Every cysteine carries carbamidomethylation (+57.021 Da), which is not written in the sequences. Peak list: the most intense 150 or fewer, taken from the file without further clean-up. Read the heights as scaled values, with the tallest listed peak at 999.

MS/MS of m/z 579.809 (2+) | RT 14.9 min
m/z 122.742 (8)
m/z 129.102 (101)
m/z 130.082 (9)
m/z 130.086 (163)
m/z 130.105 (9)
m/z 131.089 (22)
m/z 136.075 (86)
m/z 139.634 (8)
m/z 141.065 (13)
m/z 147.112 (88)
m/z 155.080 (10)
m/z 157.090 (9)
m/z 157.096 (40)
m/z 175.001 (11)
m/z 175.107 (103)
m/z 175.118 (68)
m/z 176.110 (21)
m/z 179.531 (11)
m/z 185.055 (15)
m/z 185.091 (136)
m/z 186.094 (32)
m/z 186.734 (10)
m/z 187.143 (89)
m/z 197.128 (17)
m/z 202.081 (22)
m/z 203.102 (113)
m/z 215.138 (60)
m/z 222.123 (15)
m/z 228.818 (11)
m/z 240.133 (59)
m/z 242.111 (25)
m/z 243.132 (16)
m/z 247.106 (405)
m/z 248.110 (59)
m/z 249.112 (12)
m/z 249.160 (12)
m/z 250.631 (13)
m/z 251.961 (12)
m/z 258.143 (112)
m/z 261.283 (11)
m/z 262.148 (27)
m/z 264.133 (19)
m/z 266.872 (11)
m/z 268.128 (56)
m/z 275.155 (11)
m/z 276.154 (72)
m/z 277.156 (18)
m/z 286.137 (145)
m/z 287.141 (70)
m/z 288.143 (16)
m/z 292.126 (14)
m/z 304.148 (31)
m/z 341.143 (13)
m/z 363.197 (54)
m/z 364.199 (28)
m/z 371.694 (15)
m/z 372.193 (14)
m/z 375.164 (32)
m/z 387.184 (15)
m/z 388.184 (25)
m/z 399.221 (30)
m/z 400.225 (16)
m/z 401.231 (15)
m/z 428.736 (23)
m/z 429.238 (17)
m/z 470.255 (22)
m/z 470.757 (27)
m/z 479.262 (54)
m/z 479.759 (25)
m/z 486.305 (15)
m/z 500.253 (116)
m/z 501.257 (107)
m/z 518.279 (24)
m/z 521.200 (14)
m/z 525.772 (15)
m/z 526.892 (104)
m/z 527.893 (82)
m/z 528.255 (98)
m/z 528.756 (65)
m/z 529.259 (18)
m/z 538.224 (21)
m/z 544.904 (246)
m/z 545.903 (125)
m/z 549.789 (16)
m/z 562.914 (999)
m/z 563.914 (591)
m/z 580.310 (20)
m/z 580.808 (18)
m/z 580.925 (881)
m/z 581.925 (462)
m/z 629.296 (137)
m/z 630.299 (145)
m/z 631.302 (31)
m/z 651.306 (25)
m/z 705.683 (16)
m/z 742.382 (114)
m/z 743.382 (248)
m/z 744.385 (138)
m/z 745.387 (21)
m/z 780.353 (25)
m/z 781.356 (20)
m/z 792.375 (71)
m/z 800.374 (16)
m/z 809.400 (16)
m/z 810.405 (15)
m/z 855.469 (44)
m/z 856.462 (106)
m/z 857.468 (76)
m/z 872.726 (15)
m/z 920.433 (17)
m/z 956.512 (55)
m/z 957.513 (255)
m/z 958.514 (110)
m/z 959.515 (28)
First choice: TTTLIEHTSR - very strong, 99%
Calculated monoisotopic mass: 1157.6041 Da; Explained intensity: 16%; Cleavages seen: 8 of 9; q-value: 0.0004; Protein: Guanine-nucleotide exchange factor YEL1 (YEL1, P34225)
Annotation:
| m/z | ion |
|---|---|
| 286.137 | b3-H2O |
| 629.296 | y5 |
| 185.091 | b2-H2O |
| 500.253 | y4 |
| 742.382 | y6 |
| 203.102 | b2 |
| 175.107 | a2 |
| 276.154 | a3 |
| 175.118 | y1 |
| 956.512 | y8 |
| 363.197 | y3 |
| 855.469 | y7 |
| 186.094 | b2-H2O M+1 |
| 304.148 | b3 |
| 399.221 | b4-H2O |
| 364.199 | y3 M+1 |
| 262.148 | y2 |
| 176.110 | a2 M+1 |
| 277.156 | a3 M+1 |
| 400.225 | b4-H2O M+1 |
| 371.694 | y6++ |
| 372.193 | y6++ M+1 |

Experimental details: Sampled organism(s): Saccharomyces cerevisiae. Sample details: strain: BY4742 derivative; material: purified oligosaccharyltransferase complex; genotype: OST3 complex only (ost6 deletion, OST3 overexpression, OST4-1D4 tag); extract: tryptic peptides, EndoH deglycosylated. Digestion was done with trypsin. Run on Q Exactive, fragmented with HCD.